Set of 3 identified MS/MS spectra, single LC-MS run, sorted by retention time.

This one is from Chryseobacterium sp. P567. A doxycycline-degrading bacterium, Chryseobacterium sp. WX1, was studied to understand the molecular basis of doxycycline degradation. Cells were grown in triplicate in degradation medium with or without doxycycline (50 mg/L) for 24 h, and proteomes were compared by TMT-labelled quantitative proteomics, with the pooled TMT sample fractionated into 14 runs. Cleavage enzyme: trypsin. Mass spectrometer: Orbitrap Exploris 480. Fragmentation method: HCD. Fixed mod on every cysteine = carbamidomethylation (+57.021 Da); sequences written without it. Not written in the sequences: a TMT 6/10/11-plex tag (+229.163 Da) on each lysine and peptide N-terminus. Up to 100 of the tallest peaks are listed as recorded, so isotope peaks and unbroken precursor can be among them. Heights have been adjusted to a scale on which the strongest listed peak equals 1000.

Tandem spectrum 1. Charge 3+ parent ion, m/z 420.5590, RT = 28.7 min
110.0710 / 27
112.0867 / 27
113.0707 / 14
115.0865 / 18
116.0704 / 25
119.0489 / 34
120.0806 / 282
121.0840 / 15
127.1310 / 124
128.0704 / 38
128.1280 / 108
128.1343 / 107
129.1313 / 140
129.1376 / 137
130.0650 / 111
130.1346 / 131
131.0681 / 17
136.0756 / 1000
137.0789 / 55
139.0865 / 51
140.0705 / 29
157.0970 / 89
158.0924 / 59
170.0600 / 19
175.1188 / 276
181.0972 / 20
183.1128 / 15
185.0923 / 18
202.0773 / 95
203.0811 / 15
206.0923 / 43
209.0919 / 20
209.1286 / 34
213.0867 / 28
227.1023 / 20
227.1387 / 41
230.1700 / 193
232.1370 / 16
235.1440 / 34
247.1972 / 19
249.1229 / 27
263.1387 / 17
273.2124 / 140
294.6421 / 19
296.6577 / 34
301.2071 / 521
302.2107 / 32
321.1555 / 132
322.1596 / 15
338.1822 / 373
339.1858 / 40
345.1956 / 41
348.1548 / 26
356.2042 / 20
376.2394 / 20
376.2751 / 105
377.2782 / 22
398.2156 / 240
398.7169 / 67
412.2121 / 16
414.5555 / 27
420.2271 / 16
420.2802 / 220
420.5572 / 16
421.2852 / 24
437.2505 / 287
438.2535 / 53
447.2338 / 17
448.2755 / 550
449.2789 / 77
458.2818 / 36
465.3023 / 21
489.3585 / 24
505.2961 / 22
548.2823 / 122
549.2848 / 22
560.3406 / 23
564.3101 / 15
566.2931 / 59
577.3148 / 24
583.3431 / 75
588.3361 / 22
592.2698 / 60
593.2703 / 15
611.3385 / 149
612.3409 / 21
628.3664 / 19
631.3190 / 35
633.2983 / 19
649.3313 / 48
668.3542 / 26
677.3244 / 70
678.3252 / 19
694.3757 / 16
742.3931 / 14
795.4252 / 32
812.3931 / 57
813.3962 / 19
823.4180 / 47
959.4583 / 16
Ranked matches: {"AFYT[Dehydrated]EVYR": "fairly confident, 85%", "AFYTE[Dehydrated]VYR": "doubtful, 5%"}
Measured neutral mass: 1258.655 Da
Peak labels for the first candidate:
136.0756 → imm Y
448.2755 → b2
301.2071 → b1
338.1822 → y2
437.2505 → y3
120.0806 → imm F
175.1188 → y1
230.1700 → tag ion
611.3385 → b3
129.1313 → tag reporter
273.2124 → a1
129.1376 → tag reporter
321.1555 → y2-NH3
130.1346 → tag reporter
127.1310 → tag reporter
548.2823 → y4-H2O
128.1280 → tag reporter
128.1343 → tag reporter
449.2789 → b2 M+1
583.3431 → a3
566.2931 → y4
158.0924 → y1-NH3
812.3931 → y6
137.0789 → imm Y M+1
438.2535 → y3 M+1
649.3313 → y5
823.4180 → b5
339.1858 → y2 M+1
631.3190 → y5-H2O
235.1440 → int(VY-CO)
795.4252 → a5
302.2107 → b1 M+1
213.0867 → int(T[Dehydrated]E)
112.0867 → imm R-NH3
414.5555 → p-H2O^3+
549.2848 → y4-H2O M+1
612.3409 → b3 M+1
813.3962 → y6 M+1
185.0923 → int(T[Dehydrated]E-CO)
263.1387 → int(VY)
694.3757 → b4
420.5572 → p^3+
959.4583 → y7
121.0840 → imm F M+1
322.1596 → y2-NH3 M+1

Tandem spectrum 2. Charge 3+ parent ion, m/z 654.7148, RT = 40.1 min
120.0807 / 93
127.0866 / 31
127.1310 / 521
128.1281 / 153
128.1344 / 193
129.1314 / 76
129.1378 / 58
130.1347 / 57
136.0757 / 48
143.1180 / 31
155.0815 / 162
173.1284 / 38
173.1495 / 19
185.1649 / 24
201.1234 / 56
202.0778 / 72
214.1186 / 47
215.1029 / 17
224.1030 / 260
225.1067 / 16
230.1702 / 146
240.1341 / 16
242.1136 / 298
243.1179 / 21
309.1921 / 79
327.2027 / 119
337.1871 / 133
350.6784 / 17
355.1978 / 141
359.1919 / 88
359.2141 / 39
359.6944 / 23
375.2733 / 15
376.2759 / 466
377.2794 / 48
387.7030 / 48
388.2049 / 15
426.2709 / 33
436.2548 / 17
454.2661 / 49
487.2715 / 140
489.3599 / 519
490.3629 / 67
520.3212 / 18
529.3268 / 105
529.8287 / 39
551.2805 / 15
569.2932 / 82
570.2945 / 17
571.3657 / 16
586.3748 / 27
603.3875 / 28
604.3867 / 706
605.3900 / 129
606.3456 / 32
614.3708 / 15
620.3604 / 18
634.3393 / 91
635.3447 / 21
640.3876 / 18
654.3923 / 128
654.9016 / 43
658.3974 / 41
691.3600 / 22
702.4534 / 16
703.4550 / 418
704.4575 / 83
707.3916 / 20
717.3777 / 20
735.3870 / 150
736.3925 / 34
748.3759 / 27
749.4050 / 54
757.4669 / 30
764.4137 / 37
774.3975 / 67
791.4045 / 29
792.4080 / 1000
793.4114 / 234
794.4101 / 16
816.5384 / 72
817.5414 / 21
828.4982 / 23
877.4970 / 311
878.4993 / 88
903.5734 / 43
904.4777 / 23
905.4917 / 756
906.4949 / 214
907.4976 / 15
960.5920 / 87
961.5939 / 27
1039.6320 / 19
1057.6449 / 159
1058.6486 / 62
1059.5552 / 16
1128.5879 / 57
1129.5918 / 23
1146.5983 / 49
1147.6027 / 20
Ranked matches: {"EQFTGIPGSLVDIK": "confident, 99%"}
Measured neutral mass: 1961.123 Da
Peak labels:
792.4080 → b5
905.4917 → b6
604.3867 → y3
127.1310 → tag reporter
489.3599 → y2
376.2759 → y1
703.4550 → y4
877.4970 → a6
242.1136 → int(PGS)
224.1030 → int(PGS-H2O)
793.4114 → b5 M+1
906.4949 → b6 M+1
128.1344 → tag reporter
155.0815 → int(PG)
1057.6449 → y8
128.1281 → tag reporter
735.3870 → b4
230.1702 → tag ion
355.1978 → int(IPGS)
487.2715 → b2
605.3900 → y3 M+1
529.3268 → y8^2+
120.0807 → imm F
634.3393 → b3
878.4993 → a6 M+1
960.5920 → y7
704.4575 → y4 M+1
569.2932 → int(PGSLVD)
129.1314 → tag reporter
816.5384 → y5
774.3975 → b5-H2O
490.3629 → y2 M+1
1058.6486 → y8 M+1
129.1378 → tag reporter
1128.5879 → b9-H2O
130.1347 → tag reporter
201.1234 → int(SL)
454.2661 → int(PGSLV)
1146.5983 → b9
377.2794 → y1 M+1
903.5734 → y6
529.8287 → y8^2+ M+1
359.2141 → b1
173.1284 → int(SL-CO)
764.4137 → a5
736.3925 → b4 M+1
606.3456 → a3
127.0866 → int(PG-CO)
961.5939 → y7 M+1
586.3748 → y3-H2O
1129.5918 → b9-H2O M+1
243.1179 → int(PGS) M+1
635.3447 → b3 M+1
817.5414 → y5 M+1
707.3916 → a4
1147.6027 → b9 M+1
717.3777 → b4-H2O
1039.6320 → y8-H2O
520.3212 → y8-H2O^2+
215.1029 → int(VD)
570.2945 → int(PGSLVD) M+1
225.1067 → int(PGS-H2O) M+1
794.4101 → b5 M+2
907.4976 → b6 M+2

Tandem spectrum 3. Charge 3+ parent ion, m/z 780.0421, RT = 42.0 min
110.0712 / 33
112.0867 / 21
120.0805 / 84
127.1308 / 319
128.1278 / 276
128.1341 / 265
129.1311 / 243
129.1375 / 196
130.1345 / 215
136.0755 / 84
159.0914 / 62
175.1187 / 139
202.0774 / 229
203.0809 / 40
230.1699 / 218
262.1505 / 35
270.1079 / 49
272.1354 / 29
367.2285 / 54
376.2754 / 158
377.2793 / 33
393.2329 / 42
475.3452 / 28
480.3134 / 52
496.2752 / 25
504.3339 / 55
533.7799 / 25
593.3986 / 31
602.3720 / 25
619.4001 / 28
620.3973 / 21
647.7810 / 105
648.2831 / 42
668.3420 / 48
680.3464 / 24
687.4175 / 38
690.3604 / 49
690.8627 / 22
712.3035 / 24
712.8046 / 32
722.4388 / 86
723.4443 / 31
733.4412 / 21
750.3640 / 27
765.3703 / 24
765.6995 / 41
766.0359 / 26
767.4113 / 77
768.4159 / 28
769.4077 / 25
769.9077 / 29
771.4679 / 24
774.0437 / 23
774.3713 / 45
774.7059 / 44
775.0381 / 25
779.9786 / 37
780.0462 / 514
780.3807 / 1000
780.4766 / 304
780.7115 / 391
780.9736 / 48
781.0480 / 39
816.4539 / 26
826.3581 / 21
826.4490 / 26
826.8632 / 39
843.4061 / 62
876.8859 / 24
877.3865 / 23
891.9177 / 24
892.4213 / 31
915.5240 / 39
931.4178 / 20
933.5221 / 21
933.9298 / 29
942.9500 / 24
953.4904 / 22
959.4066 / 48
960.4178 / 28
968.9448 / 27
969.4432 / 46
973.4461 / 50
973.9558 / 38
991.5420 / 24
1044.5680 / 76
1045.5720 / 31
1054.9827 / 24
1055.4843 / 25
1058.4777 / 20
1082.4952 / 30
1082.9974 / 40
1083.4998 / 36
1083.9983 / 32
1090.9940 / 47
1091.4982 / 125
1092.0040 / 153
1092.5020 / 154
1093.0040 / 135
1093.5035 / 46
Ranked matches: {"YYGGCEVVDEVETLAINR plus a sodium ion in place of a proton (+21.982 Da), site not determined": "fairly confident, 90%"}
Measured neutral mass: 2337.104 Da
Peak labels:
780.3807 → p^3+ M+1
780.0462 → p^3+
780.7115 → p^3+ M+2
127.1308 → tag reporter
128.1278 → tag reporter
128.1341 → tag reporter
129.1311 → tag reporter
230.1699 → tag ion
130.1345 → tag reporter
129.1375 → tag reporter
175.1187 → y1
136.0755 → imm Y
1044.5680 → y9
973.4461 → y17^2+
690.3604 → y12^2+
959.4066 → b6
774.3713 → p-NH3^3+
774.7059 → p-NH3^3+ M+1
393.2329 → b1
915.5240 → y8
781.0480 → p^3+ M+3
687.4175 → y6
973.9558 → y17^2+ M+1
1045.5720 → y9 M+1
892.4213 → y16^2+ M+1
272.1354 → y2-NH3
960.4178 → b6 M+1
816.4539 → y7
775.0381 → p-NH3^3+ M+2
891.9177 → y16^2+
774.0437 → p-H2O^3+
690.8627 → y12^2+ M+1
112.0867 → imm R-NH3
1058.4777 → b7
931.4178 → a6